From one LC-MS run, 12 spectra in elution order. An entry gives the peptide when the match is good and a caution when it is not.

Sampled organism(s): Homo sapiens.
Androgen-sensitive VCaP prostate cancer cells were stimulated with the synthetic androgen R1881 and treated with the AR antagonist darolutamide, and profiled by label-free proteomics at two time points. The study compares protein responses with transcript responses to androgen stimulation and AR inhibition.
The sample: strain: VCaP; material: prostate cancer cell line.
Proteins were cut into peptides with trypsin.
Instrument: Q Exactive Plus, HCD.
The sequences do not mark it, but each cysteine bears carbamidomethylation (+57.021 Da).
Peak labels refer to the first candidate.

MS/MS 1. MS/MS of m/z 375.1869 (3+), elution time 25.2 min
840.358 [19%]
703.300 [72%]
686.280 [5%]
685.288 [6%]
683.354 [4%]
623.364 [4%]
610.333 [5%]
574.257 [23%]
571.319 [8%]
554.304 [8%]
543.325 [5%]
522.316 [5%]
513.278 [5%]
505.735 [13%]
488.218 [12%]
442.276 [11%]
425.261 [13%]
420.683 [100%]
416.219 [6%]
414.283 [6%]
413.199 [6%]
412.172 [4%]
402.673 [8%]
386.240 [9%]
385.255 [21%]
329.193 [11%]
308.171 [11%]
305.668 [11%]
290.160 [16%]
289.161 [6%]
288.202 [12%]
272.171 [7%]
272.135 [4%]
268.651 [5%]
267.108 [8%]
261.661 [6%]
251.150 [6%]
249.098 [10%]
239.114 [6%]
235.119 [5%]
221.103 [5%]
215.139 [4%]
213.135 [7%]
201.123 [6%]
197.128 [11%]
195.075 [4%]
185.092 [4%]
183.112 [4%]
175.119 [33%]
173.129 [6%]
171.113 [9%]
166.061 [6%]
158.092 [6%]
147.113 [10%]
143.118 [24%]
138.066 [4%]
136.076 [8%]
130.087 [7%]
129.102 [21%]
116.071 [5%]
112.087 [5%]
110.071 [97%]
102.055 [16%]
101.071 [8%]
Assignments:
* 102.055 = imm. E
* 110.071 = imm. H
* 112.087 = imm. R-NH3
* 143.118 = a2
* 158.092 = y1-NH3
* 171.113 = b2
* 175.119 = y1
* 239.114 = internal HE-CO
* 249.098 = internal HE-H2O
* 251.150 = internal IH
* 267.108 = internal HE
* 272.135 = y2-NH3
* 289.161 = y2
* 308.171 = internal GIH
* 412.172 = y7-NH3++
* 420.683 = y7++
* 505.735 = y9++
* 574.257 = y5
* 685.288 = y6-H2O
* 703.300 = y6
* 840.358 = y7
Best candidate: LGIHED(-h2o)STNR 50% / LGIHEDST(-h2o)NR 20% / LGIHEDS(-h2o)TNR 15%

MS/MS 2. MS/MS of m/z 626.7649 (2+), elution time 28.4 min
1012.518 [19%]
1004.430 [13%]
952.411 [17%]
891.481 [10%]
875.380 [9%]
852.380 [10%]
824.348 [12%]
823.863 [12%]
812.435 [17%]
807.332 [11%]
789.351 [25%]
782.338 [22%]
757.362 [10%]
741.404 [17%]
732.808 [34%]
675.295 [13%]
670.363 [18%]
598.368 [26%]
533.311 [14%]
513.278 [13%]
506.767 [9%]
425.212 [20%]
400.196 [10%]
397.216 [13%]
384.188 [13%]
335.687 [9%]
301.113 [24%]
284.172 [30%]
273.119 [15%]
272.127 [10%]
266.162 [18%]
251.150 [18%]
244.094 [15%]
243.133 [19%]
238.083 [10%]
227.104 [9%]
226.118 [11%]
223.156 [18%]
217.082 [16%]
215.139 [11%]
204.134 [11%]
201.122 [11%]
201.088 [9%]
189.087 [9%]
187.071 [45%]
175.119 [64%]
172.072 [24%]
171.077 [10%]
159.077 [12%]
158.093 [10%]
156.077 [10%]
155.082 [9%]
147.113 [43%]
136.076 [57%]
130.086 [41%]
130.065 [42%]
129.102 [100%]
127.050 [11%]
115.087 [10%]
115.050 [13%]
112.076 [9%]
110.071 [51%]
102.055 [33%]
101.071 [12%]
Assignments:
* 102.055 = imm. E
* 110.071 = imm. H
* 115.050 = b2
* 129.102 = y1-H2O
* 130.086 = y1-NH3
* 136.076 = imm. Y
* 147.113 = y1
* 172.072 = b3
* 244.094 = internal GGE
* 266.162 = y2-H2O
* 273.119 = a4
* 284.172 = y2
* 301.113 = b4
* 789.351 = y6
* 952.411 = y7
Best candidate: GGGEYGETW(diox)HK 85%
Mass error: -0.3 ppm; Share of listed intensity explained: 40%; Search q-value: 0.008

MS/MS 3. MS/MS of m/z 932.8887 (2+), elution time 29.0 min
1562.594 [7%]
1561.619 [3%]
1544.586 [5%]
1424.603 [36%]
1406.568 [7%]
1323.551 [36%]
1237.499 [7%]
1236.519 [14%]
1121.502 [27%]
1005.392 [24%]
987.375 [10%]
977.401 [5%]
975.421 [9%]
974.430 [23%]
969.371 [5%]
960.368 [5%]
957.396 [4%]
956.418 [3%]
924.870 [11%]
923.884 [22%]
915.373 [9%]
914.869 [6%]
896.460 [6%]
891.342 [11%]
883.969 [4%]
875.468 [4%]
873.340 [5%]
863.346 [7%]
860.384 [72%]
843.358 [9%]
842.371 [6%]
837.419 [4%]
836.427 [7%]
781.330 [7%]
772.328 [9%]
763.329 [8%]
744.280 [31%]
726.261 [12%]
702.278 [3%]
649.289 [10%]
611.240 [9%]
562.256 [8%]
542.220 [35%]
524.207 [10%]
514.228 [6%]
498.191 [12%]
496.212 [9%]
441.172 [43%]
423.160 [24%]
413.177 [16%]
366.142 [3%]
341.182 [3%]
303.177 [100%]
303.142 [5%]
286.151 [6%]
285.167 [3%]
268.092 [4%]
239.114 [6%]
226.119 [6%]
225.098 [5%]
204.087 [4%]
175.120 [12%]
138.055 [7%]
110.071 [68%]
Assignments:
* 110.071 = imm. H
* 175.120 = y1
* 225.098 = internal SH
* 239.114 = internal HT
* 285.167 = y2-H2O
* 286.151 = y2-NH3
* 303.177 = y2
* 413.177 = a4
* 423.160 = b4-H2O
* 441.172 = b4
* 514.228 = a5
* 524.207 = b5-H2O
* 542.220 = b5
* 562.256 = y5
* 611.240 = b6-H2O
* 649.289 = y6
* 726.261 = b7-H2O
* 744.280 = b7
* 763.329 = y7
* 772.328 = y14-H2O++
* 781.330 = y14++
* 842.371 = y8-H2O
* 843.358 = y8-NH3
* 860.384 = y8
* 863.346 = a8
* 873.340 = b8-H2O
* 891.342 = b8
* 923.884 = parent-H2O++
* 956.418 = y9-H2O
* 957.396 = y9-NH3
* 974.430 = y9
* 987.375 = b9-H2O
* 1005.392 = b9
* 1121.502 = y10
* 1236.519 = y11
* 1323.551 = y12
* 1424.603 = y13
* 1544.586 = b15-H2O
* 1562.594 = b15
Best candidate: (fo)-STSHTSDFNPNSGSDQR 90%
Mass error: +0.5 ppm; Share of listed intensity explained: 83%; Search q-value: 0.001

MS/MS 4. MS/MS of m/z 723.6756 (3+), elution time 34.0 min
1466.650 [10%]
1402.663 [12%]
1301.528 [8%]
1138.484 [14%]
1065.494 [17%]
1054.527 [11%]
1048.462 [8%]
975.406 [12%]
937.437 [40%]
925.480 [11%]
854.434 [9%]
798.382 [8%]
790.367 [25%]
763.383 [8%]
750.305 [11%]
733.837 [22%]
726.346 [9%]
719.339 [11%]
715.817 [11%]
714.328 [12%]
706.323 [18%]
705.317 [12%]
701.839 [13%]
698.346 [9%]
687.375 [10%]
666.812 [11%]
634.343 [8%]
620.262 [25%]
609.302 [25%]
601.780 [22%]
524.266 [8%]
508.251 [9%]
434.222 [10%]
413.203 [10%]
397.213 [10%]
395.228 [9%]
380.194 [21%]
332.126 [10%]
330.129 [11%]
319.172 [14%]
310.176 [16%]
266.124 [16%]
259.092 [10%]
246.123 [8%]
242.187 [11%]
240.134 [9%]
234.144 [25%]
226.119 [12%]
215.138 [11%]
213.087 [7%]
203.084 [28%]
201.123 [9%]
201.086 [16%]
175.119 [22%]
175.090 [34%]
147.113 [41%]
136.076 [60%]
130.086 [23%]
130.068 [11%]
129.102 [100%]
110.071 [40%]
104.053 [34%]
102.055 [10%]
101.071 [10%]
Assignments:
* 102.055 = imm. E
* 104.053 = imm. M
* 129.102 = y1-H2O
* 130.086 = y1-NH3
* 147.113 = y1
* 175.090 = a2
* 203.084 = b2
* 234.144 = y2
* 330.129 = internal AEE
* 332.126 = b3
* 434.222 = y4
* 634.343 = y6
* 701.839 = y13-CH4SO++
* 733.837 = y13++
* 763.383 = y7
* 854.434 = y15++
* 1402.663 = y13-CH4SO
Best candidate: MAEELKPM(ox)DTDKESIAESK isolated at M+1 99%
Share of listed intensity explained: 36%; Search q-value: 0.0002

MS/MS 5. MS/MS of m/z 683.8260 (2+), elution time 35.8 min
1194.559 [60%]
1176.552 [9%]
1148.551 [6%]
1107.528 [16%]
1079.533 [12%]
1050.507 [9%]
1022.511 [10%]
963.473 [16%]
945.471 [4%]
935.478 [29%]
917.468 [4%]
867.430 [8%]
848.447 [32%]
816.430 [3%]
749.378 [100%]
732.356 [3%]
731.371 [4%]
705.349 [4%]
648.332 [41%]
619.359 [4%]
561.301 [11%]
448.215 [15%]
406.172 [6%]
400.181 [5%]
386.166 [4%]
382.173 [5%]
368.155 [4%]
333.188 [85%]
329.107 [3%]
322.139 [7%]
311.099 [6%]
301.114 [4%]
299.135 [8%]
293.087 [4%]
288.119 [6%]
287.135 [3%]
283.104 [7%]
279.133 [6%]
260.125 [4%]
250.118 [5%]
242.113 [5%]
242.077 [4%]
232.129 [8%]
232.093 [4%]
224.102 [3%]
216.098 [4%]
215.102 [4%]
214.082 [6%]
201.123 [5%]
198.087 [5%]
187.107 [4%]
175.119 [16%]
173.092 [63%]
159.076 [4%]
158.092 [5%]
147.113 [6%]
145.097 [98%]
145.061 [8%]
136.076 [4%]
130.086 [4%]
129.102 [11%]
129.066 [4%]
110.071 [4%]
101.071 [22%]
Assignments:
* 145.061 = internal SG
* 145.097 = a2
* 158.092 = y1-NH3
* 159.076 = internal AS
* 173.092 = b2
* 175.119 = y1
* 187.107 = internal S(fo)V-CO
* 198.087 = internal ASG-H2O
* 201.123 = internal VT
* 214.082 = internal SGS-H2O
* 215.102 = internal S(fo)V
* 216.098 = internal ASG
* 232.093 = internal SGS
* 232.129 = a3
* 242.113 = b3-H2O
* 260.125 = b3
* 299.135 = b4-H2O
* 333.188 = y3
* 386.166 = b5-H2O
* 448.215 = y4
* 561.301 = y5
* 648.332 = y6
* 731.371 = y7-H2O
* 732.356 = y7-NH3
* 749.378 = y7
* 848.447 = y8
* 945.471 = y9-H2O
* 963.473 = y9
* 1050.507 = y10
* 1107.528 = y11
* 1176.552 = y12-H2O
* 1194.559 = y12
Best candidate: TASGSS(fo)VTSLDGTR 70% / TASGS(fo)SVTSLDGTR 15%

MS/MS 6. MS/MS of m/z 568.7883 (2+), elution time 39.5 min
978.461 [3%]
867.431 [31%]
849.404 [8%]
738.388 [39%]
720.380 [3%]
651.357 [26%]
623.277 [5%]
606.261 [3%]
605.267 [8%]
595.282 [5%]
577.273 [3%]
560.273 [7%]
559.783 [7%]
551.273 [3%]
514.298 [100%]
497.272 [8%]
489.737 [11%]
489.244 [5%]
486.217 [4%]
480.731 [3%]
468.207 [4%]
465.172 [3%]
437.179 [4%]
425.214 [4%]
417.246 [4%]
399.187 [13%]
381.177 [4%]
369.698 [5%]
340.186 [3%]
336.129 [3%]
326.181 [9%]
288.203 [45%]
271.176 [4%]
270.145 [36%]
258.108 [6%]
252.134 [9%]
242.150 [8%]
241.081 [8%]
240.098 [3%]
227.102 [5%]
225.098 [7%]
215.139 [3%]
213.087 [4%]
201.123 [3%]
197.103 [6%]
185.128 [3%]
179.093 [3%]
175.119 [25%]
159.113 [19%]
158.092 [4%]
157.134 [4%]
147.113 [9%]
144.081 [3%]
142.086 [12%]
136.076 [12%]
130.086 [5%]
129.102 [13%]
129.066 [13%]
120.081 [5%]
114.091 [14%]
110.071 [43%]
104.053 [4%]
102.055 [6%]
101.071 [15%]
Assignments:
* 101.071 = imm. Q
* 102.055 = imm. E
* 110.071 = imm. H
* 114.091 = a1
* 142.086 = b1
* 158.092 = y1-NH3
* 175.119 = y1
* 197.103 = internal SH-CO
* 225.098 = internal SH
* 227.102 = internal PE
* 240.098 = internal QE-H2O
* 242.150 = a2
* 252.134 = b2-H2O
* 258.108 = internal QE
* 270.145 = b2
* 271.176 = y2-NH3
* 288.203 = y2
* 326.181 = y5++
* 340.186 = internal PEL
* 369.698 = y6++
* 381.177 = b3-H2O
* 399.187 = b3
* 417.246 = y3
* 425.214 = y7-H2O++
* 468.207 = b4-H2O
* 486.217 = b4
* 489.244 = y8-H2O++
* 489.737 = y8-NH3++
* 497.272 = y4-NH3
* 514.298 = y4
* 559.783 = parent-H2O++
* 560.273 = parent-NH3++
* 595.282 = a5
* 605.267 = b5-H2O
* 623.277 = b5
* 651.357 = y5
* 720.380 = y6-H2O
* 738.388 = y6
* 867.431 = y7
* 978.461 = y8-NH3
Best candidate: (fo)-IQESHPELR 90%
Mass error: -0.1 ppm; Share of listed intensity explained: 80%; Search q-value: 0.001

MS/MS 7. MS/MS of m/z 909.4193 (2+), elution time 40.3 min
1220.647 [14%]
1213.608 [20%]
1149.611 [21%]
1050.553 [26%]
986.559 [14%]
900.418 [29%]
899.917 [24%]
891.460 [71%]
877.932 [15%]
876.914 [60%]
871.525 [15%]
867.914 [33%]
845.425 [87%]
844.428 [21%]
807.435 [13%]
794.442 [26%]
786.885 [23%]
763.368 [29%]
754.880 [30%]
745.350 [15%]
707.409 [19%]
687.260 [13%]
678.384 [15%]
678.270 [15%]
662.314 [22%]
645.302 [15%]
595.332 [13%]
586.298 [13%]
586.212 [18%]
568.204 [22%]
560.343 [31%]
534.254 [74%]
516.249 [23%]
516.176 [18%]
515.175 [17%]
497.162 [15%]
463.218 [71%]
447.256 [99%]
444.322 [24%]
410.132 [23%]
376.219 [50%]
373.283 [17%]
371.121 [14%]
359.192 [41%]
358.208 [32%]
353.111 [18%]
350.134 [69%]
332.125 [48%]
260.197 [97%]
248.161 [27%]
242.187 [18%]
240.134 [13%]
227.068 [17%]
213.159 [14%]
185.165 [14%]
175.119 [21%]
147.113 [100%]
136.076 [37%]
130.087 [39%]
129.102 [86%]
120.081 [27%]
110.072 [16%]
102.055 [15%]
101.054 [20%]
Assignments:
* 102.055 = a1
* 129.102 = y1-H2O
* 130.087 = y1-NH3
* 136.076 = imm. Y
* 147.113 = y1
* 227.068 = b2-H2O
* 242.187 = y2-H2O
* 260.197 = y2
* 350.134 = internal AYD
* 371.121 = b4-H2O
* 373.283 = y3
* 444.322 = y4
* 515.175 = b6-H2O
* 516.176 = b6-H2O isotope
* 586.212 = b7-H2O
* 678.270 = b13-H2O++
* 678.384 = y6
* 687.260 = b13++
* 754.880 = y15-CH4SO++
* 786.885 = y15++
* 807.435 = y7
* 871.525 = y8-CH4SO
* 876.914 = parent-CH4SO++
* 899.917 = parent-H2O++
* 900.418 = parent-NH3++
* 986.559 = y9-CH4SO
* 1050.553 = y9
* 1149.611 = y10-CH4SO
* 1213.608 = y10
* 1220.647 = y11-CH4SO
Best candidate: EDGSGSAYDKESM(ox)AIIK isolated at M+1 99%
Share of listed intensity explained: 46%; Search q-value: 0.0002

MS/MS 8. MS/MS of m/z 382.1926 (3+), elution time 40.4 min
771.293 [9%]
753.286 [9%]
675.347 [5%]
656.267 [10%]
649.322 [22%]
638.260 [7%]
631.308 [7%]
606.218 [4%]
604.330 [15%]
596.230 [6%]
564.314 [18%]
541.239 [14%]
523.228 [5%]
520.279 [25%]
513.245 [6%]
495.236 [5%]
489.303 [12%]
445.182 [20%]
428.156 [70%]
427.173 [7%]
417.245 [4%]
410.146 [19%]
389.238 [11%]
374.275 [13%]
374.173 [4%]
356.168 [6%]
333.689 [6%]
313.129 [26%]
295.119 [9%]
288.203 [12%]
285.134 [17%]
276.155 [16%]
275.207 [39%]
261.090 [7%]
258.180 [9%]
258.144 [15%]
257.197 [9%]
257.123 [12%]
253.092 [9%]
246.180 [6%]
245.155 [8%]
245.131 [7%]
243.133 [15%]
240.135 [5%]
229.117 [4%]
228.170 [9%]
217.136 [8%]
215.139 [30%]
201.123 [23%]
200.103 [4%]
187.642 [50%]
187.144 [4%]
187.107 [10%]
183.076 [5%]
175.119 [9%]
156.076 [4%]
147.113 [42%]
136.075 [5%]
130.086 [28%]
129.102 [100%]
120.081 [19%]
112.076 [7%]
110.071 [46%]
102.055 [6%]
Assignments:
* 110.071 = imm. H
* 120.081 = imm. F
* 129.102 = y1-H2O
* 130.086 = y1-NH3
* 147.113 = y1
* 187.642 = y3++
* 201.123 = internal DI-CO
* 228.170 = internal VK
* 229.117 = internal DI
* 245.155 = y4++
* 253.092 = internal HD
* 257.197 = y2-H2O
* 258.180 = y2-NH3
* 275.207 = y2
* 285.134 = a2
* 295.119 = b2-H2O
* 313.129 = b2
* 374.275 = y3
* 410.146 = b3-H2O
* 428.156 = b3
* 489.303 = y4
* 513.245 = a4
* 523.228 = b4-H2O
* 541.239 = b4
* 604.330 = y5
* 638.260 = b5-H2O
* 656.267 = b5
* 753.286 = b6-H2O
* 771.293 = b6
Best candidate: (fo)-FHDIDDVKK 85%
Mass error: -0.1 ppm; Share of listed intensity explained: 65%; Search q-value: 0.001

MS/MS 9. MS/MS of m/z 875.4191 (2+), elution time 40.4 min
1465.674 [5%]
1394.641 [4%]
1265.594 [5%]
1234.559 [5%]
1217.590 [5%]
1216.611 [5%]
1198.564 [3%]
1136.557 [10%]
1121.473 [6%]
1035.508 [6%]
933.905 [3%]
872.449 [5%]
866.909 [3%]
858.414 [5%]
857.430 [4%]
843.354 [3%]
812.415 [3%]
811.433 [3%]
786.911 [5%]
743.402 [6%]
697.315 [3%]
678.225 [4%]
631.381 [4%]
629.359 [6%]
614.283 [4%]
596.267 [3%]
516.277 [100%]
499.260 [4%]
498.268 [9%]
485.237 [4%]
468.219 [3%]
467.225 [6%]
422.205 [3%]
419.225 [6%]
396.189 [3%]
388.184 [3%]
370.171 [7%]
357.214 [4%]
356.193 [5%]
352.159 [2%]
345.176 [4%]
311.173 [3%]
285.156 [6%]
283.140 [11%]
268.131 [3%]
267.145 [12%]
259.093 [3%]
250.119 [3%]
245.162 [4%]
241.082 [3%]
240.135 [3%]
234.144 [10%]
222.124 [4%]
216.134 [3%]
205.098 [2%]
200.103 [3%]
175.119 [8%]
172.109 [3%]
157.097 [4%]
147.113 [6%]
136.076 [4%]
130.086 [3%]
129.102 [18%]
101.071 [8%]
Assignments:
* 101.071 = imm. Q
* 129.102 = a1
* 130.086 = y1-NH3
* 136.076 = imm. Y
* 147.113 = y1
* 157.097 = b1
* 172.109 = internal QA-CO
* 200.103 = internal QA
* 216.134 = y2-H2O
* 234.144 = y2
* 241.082 = internal EE-H2O
* 259.093 = internal EE
* 267.145 = b2-H2O
* 268.131 = b2-NH3
* 283.140 = internal PGQ
* 285.156 = b2
* 345.176 = y3-NH3
* 356.193 = b3
* 370.171 = internal PGQS
* 419.225 = y4
* 467.225 = b4-H2O
* 485.237 = b4
* 498.268 = y5-H2O
* 516.277 = y5
* 596.267 = b5-H2O
* 614.283 = b5
* 629.359 = y6
* 697.315 = b6-H2O
* 743.402 = y7
* 866.909 = parent-NH3++
* 872.449 = y8
* 1035.508 = y9
* 1121.473 = b9
* 1136.557 = y10
* 1234.559 = b10
* 1265.594 = y11
* 1394.641 = y12
* 1465.674 = y13
Best candidate: (fo)-KQAEETYENIPGQSK 90%
Mass error: +1.1 ppm; Share of listed intensity explained: 76%; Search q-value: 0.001

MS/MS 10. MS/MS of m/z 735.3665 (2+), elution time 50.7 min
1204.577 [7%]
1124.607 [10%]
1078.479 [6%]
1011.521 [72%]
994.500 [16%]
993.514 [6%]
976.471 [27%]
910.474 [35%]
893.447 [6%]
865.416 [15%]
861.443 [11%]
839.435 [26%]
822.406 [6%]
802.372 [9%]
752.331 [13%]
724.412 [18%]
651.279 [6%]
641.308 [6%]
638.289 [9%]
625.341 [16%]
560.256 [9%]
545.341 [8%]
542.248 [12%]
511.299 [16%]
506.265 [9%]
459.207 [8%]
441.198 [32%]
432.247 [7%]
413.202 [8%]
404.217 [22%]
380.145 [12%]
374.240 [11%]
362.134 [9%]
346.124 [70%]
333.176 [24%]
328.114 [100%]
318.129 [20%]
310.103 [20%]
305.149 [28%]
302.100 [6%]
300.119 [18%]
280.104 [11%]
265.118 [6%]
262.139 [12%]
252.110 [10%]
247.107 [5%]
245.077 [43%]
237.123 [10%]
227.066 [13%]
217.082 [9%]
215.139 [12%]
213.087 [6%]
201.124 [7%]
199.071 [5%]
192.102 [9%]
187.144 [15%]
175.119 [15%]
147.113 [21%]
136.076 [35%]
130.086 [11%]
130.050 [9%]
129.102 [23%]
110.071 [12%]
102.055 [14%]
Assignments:
* 102.055 = imm. E
* 110.071 = imm. H
* 129.102 = y1-H2O
* 130.086 = y1-NH3
* 147.113 = y1
* 187.144 = internal TI-CO
* 215.139 = internal TI
* 217.082 = a2
* 227.066 = b2-H2O
* 245.077 = b2
* 252.110 = internal NH
* 318.129 = a3
* 328.114 = b3-H2O
* 346.124 = b3
* 374.240 = y3
* 441.198 = b4-H2O
* 459.207 = b4
* 506.265 = y9++
* 511.299 = y4
* 542.248 = b5-H2O
* 560.256 = b5
* 625.341 = y5
* 724.412 = y6
* 822.406 = y7-NH3
* 839.435 = y7
* 893.447 = y8-NH3
* 910.474 = y8
* 993.514 = y9-H2O
* 994.500 = y9-NH3
* 1011.521 = y9
* 1078.479 = b10-H2O
* 1124.607 = y10
Best candidate: (fo)-SETITADVNHNLK 90%
Mass error: +1.8 ppm; Share of listed intensity explained: 64%; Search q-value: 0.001

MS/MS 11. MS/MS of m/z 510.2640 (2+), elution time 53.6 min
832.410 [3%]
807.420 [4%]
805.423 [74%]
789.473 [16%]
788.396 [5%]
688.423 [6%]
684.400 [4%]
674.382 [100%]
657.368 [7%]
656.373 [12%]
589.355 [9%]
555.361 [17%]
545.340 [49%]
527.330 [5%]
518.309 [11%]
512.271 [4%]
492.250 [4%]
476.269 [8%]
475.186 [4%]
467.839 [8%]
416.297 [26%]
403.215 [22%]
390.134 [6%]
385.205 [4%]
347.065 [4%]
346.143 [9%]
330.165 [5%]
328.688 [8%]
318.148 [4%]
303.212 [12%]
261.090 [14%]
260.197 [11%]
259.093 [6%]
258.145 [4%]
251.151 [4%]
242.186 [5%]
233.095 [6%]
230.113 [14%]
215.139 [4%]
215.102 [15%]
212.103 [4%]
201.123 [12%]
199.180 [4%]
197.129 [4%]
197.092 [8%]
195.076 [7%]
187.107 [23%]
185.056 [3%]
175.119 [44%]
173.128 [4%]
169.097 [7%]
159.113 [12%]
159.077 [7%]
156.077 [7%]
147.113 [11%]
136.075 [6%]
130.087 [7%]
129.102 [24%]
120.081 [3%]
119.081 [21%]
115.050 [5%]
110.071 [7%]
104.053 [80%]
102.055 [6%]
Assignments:
* 102.055 = imm. E
* 104.053 = imm. M
* 175.119 = y1
* 187.107 = a2
* 197.092 = b2-H2O
* 215.102 = b2
* 233.095 = internal ME-CO
* 242.186 = internal LK
* 259.093 = internal EE
* 261.090 = internal ME
* 303.212 = y2
* 318.148 = a3
* 328.688 = y5-H2O++
* 346.143 = b3
* 390.134 = internal MEE
* 403.215 = y6++
* 416.297 = y3
* 475.186 = b4
* 527.330 = y4-H2O
* 545.340 = y4
* 656.373 = y5-H2O
* 674.382 = y5
* 788.396 = y6-NH3
* 805.423 = y6
Best candidate: (fo)-SVMEELKR 85%
Mass error: +1.7 ppm; Share of listed intensity explained: 64%; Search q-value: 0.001

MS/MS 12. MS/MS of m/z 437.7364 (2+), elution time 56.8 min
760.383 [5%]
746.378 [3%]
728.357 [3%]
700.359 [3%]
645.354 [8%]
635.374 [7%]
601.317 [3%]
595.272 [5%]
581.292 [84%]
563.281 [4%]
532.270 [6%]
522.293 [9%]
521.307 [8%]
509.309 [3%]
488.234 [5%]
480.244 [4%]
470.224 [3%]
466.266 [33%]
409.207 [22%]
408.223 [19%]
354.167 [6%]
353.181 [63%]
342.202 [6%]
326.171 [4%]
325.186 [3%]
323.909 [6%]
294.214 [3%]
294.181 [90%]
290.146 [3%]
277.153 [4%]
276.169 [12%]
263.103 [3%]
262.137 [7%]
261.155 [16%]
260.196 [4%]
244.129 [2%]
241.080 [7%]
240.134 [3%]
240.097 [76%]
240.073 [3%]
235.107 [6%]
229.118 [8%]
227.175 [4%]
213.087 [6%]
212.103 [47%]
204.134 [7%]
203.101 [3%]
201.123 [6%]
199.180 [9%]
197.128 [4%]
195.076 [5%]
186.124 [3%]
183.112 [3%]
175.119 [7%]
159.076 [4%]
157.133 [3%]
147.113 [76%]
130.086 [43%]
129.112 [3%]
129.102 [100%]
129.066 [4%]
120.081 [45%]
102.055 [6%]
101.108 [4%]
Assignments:
* 101.108 = imm. K
* 120.081 = imm. F
* 129.102 = y1-H2O
* 130.086 = y1-NH3
* 147.113 = y1
* 199.180 = internal LI-CO
* 201.123 = internal ID-CO
* 212.103 = a2
* 227.175 = internal LI
* 229.118 = internal ID
* 235.107 = internal DF-CO
* 240.097 = b2
* 263.103 = internal DF
* 276.169 = y2-H2O
* 277.153 = y2-NH3
* 294.181 = y2
* 325.186 = a3
* 342.202 = internal LID
* 353.181 = b3
* 409.207 = y3
* 466.266 = b4
* 522.293 = y4
* 563.281 = b5-H2O
* 581.292 = b5
* 635.374 = y5
* 728.357 = b6
Best candidate: QE(-h2o)LIDFK 45% / QE(-h2o)LLDFK 45%